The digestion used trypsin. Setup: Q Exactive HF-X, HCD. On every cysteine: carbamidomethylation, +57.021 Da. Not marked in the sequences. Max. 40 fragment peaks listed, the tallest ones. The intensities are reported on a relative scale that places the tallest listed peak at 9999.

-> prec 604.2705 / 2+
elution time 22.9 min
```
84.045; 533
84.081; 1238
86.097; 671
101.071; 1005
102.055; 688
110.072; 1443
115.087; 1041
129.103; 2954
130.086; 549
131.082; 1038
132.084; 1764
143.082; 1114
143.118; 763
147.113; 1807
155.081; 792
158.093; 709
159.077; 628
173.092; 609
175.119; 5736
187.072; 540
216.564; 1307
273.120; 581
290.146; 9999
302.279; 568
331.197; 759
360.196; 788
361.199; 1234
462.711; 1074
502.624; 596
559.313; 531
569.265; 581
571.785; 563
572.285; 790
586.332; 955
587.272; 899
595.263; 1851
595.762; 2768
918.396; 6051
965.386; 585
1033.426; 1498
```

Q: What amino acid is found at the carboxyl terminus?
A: That is arginine (R).

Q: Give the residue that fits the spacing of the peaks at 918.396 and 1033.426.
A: Observed 115.030, residue mass 115.027, matched to aspartate (D).

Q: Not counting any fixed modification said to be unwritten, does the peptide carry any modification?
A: No reportable modification.

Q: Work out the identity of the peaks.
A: 175.12 = y1 +R; 290.15 = y2 +D; 462.71 = y7++; 155.08 = b2 +GP; 569.27 = b5 +ERE; 918.40 = b8 +SFD; 1033.43 = b9 +D; 158.09 = y1-NH3; 273.12 = y2-NH3; 595.26 = p-H2O++; 595.76 = p-NH3++; 84.05 = Imm-E-H2O; 102.06 = Imm-E

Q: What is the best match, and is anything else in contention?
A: GPERESFDDR 99%

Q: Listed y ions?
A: y1, y2 and y7.

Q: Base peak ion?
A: The peak at m/z 290.146 is the ion y2, which here means the last 2 residues (DR), charge 1+.